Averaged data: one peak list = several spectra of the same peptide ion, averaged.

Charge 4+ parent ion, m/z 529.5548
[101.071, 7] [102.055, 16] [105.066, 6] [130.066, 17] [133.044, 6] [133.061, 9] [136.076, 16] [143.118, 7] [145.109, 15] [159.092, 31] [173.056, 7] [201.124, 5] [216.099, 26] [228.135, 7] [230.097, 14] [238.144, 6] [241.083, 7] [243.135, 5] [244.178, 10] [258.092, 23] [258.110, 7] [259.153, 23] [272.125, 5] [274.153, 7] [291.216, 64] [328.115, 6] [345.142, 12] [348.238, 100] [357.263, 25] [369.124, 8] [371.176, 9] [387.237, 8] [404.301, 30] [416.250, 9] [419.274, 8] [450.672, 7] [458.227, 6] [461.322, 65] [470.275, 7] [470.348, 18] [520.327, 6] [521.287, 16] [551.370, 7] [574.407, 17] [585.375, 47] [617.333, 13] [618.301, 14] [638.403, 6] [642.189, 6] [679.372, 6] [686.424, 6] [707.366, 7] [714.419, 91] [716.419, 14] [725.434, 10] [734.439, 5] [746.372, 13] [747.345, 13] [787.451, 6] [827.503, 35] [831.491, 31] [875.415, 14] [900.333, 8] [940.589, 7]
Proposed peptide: (itraq4)-VIIDEIISQEPC(cam)ILGK(itraq4)
Assignment confidence: 99%
Mods: an iTRAQ 4-plex tag on the N-terminus, carbamidomethylation on C12 and an iTRAQ 4-plex tag on K16; Elemental formula: C89[13C]6H163N21[15N]2O28S; Intensity explained: 64%; Bonds covered: 13 of 15; Residues the ladder does not order: S8-E10
Labelled peaks: imm. Q 101.071, imm. E 102.055, imm. C(cam) 133.044, cleaved tag 145.109, int(IS) 201.124, int(SQ) 216.099, int(PC(cam)-28) 230.097, int(EI) 243.135, b1 244.178, int(PC(cam)) 258.092, int(QE) 258.110, y1 291.216, int(SQE) 345.142, y2 348.238, b2 357.263, int(PC(cam)I) 371.176, y6^2+ 416.250, int(ISQE) 458.227, y3 461.322, b3 470.348, y4 574.407, b4 585.375, a5 686.424, b5 714.419, y5 734.439, b6 827.503, y6 831.491, b7 940.589

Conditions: Sample source (organism): Plasmodium falciparum. These are HCD spectra.